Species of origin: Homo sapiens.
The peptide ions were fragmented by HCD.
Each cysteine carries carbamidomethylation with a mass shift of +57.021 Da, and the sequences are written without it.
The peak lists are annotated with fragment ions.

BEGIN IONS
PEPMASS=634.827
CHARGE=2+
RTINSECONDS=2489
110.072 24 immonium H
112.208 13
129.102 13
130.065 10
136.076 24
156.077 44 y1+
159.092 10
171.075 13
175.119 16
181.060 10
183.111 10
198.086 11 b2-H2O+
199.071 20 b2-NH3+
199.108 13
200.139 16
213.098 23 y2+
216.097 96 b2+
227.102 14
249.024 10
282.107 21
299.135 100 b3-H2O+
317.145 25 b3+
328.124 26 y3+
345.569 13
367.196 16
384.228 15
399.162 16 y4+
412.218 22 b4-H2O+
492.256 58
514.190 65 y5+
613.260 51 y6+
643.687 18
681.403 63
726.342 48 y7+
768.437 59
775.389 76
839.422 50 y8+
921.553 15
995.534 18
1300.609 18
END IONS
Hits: {"TNTIILVDADGH": "near certain"}
PTMs: none; Matched intensity: 52%; Cleavages seen: 10 of 11; Protein match: Transport and Golgi organization protein 2 homolog (TANGO2, Q6ICL3); Protein's organism: Homo sapiens; Residues the ladder does not order: T1-N2